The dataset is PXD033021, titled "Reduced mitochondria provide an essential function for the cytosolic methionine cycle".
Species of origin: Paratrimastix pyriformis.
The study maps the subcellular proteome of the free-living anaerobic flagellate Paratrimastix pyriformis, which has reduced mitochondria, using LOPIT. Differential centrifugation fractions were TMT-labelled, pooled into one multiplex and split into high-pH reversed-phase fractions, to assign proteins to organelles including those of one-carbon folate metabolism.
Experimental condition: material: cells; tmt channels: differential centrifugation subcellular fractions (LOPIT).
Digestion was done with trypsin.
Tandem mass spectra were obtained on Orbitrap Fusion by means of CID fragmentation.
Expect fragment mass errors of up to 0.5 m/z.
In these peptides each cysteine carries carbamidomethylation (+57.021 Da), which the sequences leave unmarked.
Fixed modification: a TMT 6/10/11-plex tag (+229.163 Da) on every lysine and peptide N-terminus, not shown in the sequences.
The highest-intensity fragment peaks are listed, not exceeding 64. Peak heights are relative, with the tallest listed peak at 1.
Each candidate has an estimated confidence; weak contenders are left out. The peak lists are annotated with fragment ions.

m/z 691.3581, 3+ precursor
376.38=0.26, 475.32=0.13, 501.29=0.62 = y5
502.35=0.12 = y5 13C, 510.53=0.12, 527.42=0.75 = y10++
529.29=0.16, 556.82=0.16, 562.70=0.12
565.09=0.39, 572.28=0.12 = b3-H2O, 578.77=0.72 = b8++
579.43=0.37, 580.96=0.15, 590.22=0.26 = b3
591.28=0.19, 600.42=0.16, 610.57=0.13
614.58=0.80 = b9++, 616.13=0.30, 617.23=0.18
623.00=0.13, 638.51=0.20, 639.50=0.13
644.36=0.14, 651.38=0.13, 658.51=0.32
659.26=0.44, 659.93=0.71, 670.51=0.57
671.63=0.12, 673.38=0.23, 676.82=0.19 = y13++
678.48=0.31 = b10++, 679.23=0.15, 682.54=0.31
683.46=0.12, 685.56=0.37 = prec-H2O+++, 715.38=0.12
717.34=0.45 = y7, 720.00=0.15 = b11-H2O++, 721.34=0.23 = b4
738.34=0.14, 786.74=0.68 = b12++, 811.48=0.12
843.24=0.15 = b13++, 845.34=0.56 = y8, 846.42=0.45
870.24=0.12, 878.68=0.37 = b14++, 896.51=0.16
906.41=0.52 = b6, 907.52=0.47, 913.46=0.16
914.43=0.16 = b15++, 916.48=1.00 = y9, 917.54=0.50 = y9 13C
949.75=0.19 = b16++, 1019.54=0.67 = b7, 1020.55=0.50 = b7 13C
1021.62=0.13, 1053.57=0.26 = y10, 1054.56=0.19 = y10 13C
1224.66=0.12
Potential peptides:
1) CTVMGQLHAQTDLAAAR: firm, 99%
PTMs: only the fixed ones
Calculated mass: 2071.0506 Da
Share of listed intensity explained: 56%
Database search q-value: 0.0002
Protein match: CUB domain-containing protein (PAPYR_1095, A0ABQ8UVL7)
Protein's organism: Paratrimastix pyriformis